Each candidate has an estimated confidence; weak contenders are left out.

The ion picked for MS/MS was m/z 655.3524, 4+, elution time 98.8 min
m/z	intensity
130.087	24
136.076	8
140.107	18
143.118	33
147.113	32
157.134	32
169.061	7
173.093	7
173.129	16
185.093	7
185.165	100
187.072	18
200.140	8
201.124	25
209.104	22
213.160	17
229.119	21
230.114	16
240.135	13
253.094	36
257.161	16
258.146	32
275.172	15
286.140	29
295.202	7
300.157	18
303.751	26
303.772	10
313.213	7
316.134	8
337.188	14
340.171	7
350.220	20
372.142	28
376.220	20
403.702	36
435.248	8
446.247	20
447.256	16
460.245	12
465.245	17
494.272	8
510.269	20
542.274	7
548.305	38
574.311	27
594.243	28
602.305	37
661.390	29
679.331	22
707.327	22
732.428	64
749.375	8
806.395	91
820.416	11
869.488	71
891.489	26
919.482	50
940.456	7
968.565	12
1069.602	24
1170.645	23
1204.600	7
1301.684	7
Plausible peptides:
* VIHDHFGIVEGLMTTVHAITATQK - 0.99
PTMs: none
Elemental formula: C117H188N32O34S
Calculated mass: 2617.3686 Da
Error: +4.5 ppm
Intensity explained: 73%
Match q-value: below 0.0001
Order taken from the database: V1-I2, V9-L12, T15-V16
Peaks accounted for: 130.087 (y1-17) | 147.113 (y1) | 169.061 (internal EG-18) | 173.093 (internal TA) | 173.129 (internal TV-28) | 185.165 (a2) | 187.072 (internal EG) | 201.124 (internal TV) | 209.104 (internal HA) | 213.160 (b2) | 229.119 (internal VE) | 230.114 (internal TQ) | 253.094 (internal HD) | 257.161 (y2-18) | 258.146 (y2-17) | 275.172 (y2) | 286.140 (internal VEG) | 300.157 (internal EGL) | 350.220 (b3) | 376.220 (y3) | 403.702 (b7^2) | 435.248 (y8^2) | 447.256 (y4) | 460.245 (b8^2) | 465.245 (b4) | 548.305 (y5) | 574.311 (a5) | 602.305 (b5) | 661.390 (y6) | 732.428 (y7) | 749.375 (b6) | 806.395 (b7) | 869.488 (y8) | 891.489 (a8) | 919.482 (b8) | 1069.602 (y10) | 1170.645 (y11) | 1301.684 (y12)

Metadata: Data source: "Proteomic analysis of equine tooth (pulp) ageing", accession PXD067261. The sample derives from Equus caballus. Digest: trypsin. MS/MS acquired on Q Exactive HF.